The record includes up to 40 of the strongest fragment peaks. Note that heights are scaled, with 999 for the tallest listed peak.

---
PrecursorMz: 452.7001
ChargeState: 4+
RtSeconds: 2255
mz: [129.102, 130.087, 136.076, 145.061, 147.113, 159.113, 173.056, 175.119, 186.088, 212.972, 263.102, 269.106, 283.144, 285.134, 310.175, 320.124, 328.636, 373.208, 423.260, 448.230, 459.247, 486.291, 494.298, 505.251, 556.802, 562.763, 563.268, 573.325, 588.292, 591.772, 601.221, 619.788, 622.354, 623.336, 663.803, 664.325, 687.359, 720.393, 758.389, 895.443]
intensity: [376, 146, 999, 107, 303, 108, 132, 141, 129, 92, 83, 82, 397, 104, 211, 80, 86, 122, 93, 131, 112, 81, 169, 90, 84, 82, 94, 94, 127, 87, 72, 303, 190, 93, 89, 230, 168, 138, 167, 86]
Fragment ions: 175.12 [y1 +R], 459.25 [y3 +HF], 588.29 [y4 +E], 687.36 [y5 +V], 758.39 [y6 +A], 895.44 [y7 +H], 448.23 [y7++], 505.25 [y8++ +N], 562.76 [y9++ +N(+0.98)], 619.79 [y11++ +GG], 283.14 [a2], 145.06 [internal-GS], 173.06 [internal-DG], 263.10 [internal-FD], 285.13 [internal-HF], 320.12 [internal-FDG], 136.08 [imm Y], 563.27 [y9++ isotope]
Top hit: YFDGSGGN(+0.98)NHAVEHFR (good); or YFDGSGGNN(+0.98)HAVEHFR (speculative)
PTMs: deamidation on N8
Elemental formula: C79H106N24O26
Matched intensity: 53%
Cleavages seen: 9 of 15
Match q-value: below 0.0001
Source protein: Ubiquitin carboxyl-terminal hydrolase (USP5, F1N3P2)
Position in protein: 223-238
Stretches of unproven order: Y1-S5, H14-F15

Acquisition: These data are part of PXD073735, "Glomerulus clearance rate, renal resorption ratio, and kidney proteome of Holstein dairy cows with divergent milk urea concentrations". The sample comes from Bos taurus. Sample conditions: strain: German Holstein; material: kidney cortex and medulla; medium: total mixed ration, 15% crude protein. Enzyme used for proteolysis: trypsin. Acquired on Q Exactive HF.